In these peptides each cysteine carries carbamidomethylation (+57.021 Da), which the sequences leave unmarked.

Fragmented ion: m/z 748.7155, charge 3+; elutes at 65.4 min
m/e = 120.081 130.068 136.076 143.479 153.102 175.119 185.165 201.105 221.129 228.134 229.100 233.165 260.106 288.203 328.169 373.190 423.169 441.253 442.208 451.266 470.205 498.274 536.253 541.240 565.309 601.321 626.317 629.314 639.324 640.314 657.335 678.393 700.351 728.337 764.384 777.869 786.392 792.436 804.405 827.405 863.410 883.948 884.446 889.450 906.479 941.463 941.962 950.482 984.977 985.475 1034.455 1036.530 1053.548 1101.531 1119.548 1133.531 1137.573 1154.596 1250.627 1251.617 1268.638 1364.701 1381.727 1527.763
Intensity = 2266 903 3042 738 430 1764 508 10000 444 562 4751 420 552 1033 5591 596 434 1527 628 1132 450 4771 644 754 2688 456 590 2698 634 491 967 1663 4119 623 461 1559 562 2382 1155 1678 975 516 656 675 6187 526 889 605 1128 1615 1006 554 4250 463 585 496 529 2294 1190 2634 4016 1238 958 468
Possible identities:
#1 (+26.02)-AMVIGMAYLNTFNNLNYLR - 90%
Modified residues: an acetaldehyde adduct on the N-terminus; Calculated monoisotopic mass: 2243.1231 Da; Bonds covered: 17 of 18; Protein's organism: Caenorhabditis elegans; Order not fixed by the main ion series: A1-M2
Ion assignments: 120.081: Imm-F; 136.076: Imm-Y; 175.119: y(1)+; 201.105: a(2)+; 228.134: int LN; 229.100: b(2)+; 260.106: int GMA; 288.203: y(2)+; 328.169: b(3)+; 373.190: int IGMA; 423.169: int GMAY; 441.253: b(4)+; 451.266: y(3)+; 498.274: b(5)+; 565.309: y(4)+; 601.321: a(6)+; 629.314: b(6)+; 678.393: y(5)+; 700.351: b(7)+; 764.384: y(12)-NH3++; 792.436: y(6)+; 863.410: b(8)+; 889.450: y(7)-NH3+; 906.479: y(7)+; 950.482: y(16)-NH3++; 1036.530: y(8)-NH3+; 1053.548: y(8)+; 1137.573: y(9)-NH3+; 1154.596: y(9)+; 1250.627: y(10)-H2O+; 1251.617: y(10)-NH3+; 1268.638: y(10)+; 1364.701: y(11)-NH3+; 1381.727: y(11)+; 1527.763: y(12)-NH3+

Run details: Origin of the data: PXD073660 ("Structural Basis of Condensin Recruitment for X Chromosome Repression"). Source species: Caenorhabditis elegans. Sample conditions: treatment: BS3 cross-linking; dose: 0.5 mM BS3; extract: in-gel trypsin digest of cross-linked bands. The proteins were cleaved with trypsin. What were the spectra measured on? Orbitrap Ascend.